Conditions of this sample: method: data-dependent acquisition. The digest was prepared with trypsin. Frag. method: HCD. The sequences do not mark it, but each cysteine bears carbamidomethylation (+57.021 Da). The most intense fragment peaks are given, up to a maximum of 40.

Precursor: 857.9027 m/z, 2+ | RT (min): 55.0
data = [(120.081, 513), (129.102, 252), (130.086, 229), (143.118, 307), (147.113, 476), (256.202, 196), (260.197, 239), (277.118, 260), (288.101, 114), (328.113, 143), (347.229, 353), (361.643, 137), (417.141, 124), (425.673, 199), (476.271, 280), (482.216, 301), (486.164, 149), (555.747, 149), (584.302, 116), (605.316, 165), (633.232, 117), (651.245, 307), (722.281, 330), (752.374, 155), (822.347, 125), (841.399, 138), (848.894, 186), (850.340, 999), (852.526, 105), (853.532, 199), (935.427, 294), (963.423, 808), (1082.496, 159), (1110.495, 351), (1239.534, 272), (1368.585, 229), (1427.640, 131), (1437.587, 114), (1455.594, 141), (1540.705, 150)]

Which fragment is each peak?
y1 +K (147.11) | y2 +L (260.20) | y3 +S (347.23) | y4 +E (476.27) | y5 +E (605.32) | b2 +(ac)-MN (288.10) | b3 +E (417.14) | b5 +SF (651.25) | b6 +A (722.28) | b7 +Q (850.34) | b8 +L (963.42) | b9 +F (1110.50) | b10 +E (1239.53) | b11 +E (1368.59) | y1-H2O (129.10) | y1-NH3 (130.09) | b4-H2O (486.16) | b5-H2O (633.23) | b12-H2O (1437.59) | a7 (822.35) | a8 (935.43) | a9 (1082.50) | p-H2O^2 (848.89) | internal FE (277.12) | F immonium (120.08)

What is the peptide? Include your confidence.
(ac)-MNESFAQLFEESLK (prob. 99%)

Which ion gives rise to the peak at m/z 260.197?
The ion y2 accounts for m/z 260.197: the last 2 residues (LK), charge 1+.

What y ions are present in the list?
y1, y2, y3, y4 and y5.

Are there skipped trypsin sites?
None were missed.

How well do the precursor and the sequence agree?
The calculated m/z is 857.9033, so the error is -0.7 ppm.